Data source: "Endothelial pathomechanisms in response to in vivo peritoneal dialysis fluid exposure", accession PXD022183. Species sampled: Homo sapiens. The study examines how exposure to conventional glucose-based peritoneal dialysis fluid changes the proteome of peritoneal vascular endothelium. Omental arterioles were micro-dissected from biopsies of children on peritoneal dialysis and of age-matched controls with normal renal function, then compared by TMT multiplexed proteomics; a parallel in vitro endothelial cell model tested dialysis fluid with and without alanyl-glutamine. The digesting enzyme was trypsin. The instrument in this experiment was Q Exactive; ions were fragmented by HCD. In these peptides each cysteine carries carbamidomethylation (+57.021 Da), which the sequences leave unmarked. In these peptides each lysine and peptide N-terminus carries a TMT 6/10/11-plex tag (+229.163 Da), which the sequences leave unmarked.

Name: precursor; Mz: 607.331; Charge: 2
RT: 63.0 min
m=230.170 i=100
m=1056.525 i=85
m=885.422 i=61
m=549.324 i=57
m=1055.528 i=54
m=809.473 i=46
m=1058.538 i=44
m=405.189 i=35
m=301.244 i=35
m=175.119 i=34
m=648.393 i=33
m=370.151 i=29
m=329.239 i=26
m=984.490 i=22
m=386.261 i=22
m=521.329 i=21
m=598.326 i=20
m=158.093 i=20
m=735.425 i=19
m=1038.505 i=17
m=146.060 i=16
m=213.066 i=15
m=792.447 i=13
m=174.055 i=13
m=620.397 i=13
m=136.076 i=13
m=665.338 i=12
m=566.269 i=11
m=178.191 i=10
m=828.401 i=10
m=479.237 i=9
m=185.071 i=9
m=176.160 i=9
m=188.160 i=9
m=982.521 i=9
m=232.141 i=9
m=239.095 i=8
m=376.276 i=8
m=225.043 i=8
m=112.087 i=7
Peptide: VGYVSGW[Trp->Kynurenin]GR
Assignment confidence: 0.90
Mods: oxidation to kynurenine on W7
Share of listed intensity explained: 59%
Bonds covered: 8 of 8
Taxon: Homo sapiens
Observed mass: 1212.647 Da
Interpreted peaks: whole tag (230.170), y8 (885.422), b3 (549.324), y3-NH3 (405.189), a1 (301.244), y1 (175.119), b4 (648.393), b1 (329.239), b2 (386.261), a3 (521.329), precursor-H2O++ (598.326), y1-NH3 (158.093), b5 (735.425), b6 (792.447), a4 (620.397), immonium Y (136.076), y6 (665.338), y5 (566.269), y7 (828.401), y4 (479.237), b7 (982.521), y2 (232.141), immonium R-NH3 (112.087)